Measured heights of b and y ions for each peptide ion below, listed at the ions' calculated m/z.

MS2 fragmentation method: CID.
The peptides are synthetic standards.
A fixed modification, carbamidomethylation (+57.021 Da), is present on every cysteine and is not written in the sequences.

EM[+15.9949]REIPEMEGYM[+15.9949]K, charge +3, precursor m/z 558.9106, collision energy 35
217.097;1 (b3++)
229.109;1 (y3++)
257.620;1 (y4++)
277.085;2 (b2)
281.618;1 (b4++)
294.148;1 (y2)
322.141;1 (y5++)
338.160;7 (b5++)
386.687;5 (b6++)
387.662;11 (y6++)
433.186;1 (b3)
451.208;9 (b7++)
452.183;2 (y7++)
457.212;4 (y3)
500.709;100 (y8++)
514.233;24 (y4)
516.728;12 (b8++)
562.229;1 (b4)
581.249;7 (b9++)
621.773;1 (y10++)
643.276;23 (y5)
675.313;43 (b5)
691.292;2 (b11++)
699.823;12 (y11++)
764.809;2 (b12++)
772.366;4 (b6)
773.341;2 (y12++)
774.316;17 (y6)
901.408;4 (b7)
903.359;7 (y7)
1000.411;15 (y8)
1032.449;1 (b8)

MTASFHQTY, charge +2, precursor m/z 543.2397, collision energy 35
182.081;14 (y1)
233.095;33 (b2)
283.129;7 (y2)
304.133;4 (b3)
338.150;1 (b6++)
348.161;1 (y5++)
391.165;7 (b4)
402.179;1 (b7++)
411.187;4 (y3)
427.196;11 (y7++)
452.703;34 (b8++)
477.719;6 (y8++)
538.233;1 (b5)
548.246;1 (y4)
675.292;6 (b6)
695.315;17 (y5)
782.347;39 (y6)
803.350;11 (b7)
853.384;100 (y7)
904.398;36 (b8)
954.432;24 (y8)

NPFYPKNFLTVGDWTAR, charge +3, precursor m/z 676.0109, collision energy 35
212.103;2 (b2)
246.156;2 (y2)
267.145;1 (y4++)
347.204;4 (y3)
359.171;8 (b3)
374.195;1 (b6++)
402.704;6 (y7++)
431.216;1 (b7++)
453.227;8 (y8++)
504.751;4 (b8++)
509.769;2 (y9++)
522.235;23 (b4)
533.283;15 (y4)
561.293;19 (b9++)
583.304;2 (y10++)
611.816;14 (b10++)
619.287;3 (b5)
640.325;5 (y11++)
648.310;31 (y5)
689.861;4 (b12++)
704.373;3 (y12++)
705.331;100 (y6)
747.375;14 (b13++)
747.382;14 (b6)
752.899;32 (y13++)
804.400;29 (y7)
834.431;29 (y14++)
840.414;6 (b14++)
861.425;2 (b7)
890.938;4 (b15++)
905.448;41 (y8)
926.457;1 (b16++)
956.491;1 (y16++)
1008.494;4 (b8)
1018.532;3 (y9)
1121.578;6 (b9)
1165.600;1 (y10)
1222.625;3 (b10)
1279.643;1 (y11)
1321.694;1 (b11)
1378.715;1 (b12)
1493.742;1 (b13)

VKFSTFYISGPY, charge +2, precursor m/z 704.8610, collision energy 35
228.171;5 (b2)
279.134;70 (y2)
336.155;28 (y3)
375.239;4 (b3)
423.187;49 (y4)
437.229;1 (b7++)
462.271;6 (b4)
536.271;35 (y5)
537.287;6 (b9++)
563.319;14 (b5)
565.798;1 (b10++)
614.324;3 (b11++)
655.327;1 (y11++)
699.335;1 (y6)
710.387;6 (b6)
846.403;23 (y7)
873.451;51 (b7)
947.451;9 (y8)
986.535;100 (b8)
1034.483;5 (y9)
1073.567;37 (b9)
1130.588;32 (b10)
1181.551;30 (y10)
1227.641;1 (b11)
1309.646;1 (y11)

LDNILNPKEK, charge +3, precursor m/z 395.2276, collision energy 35
147.113;2 (y1)
229.118;24 (b2)
251.155;2 (y4++)
276.155;1 (y2)
308.177;8 (y5++)
343.161;8 (b3)
364.719;39 (y6++)
404.250;1 (y3)
421.261;17 (y7++)
456.245;9 (b4)
478.282;100 (y8++)
501.303;11 (y4)
519.285;9 (b9++)
535.796;81 (y9++)
569.329;2 (b5)
615.346;7 (y5)
683.372;1 (b6)
728.430;13 (y6)
841.514;1 (y7)
908.520;1 (b8)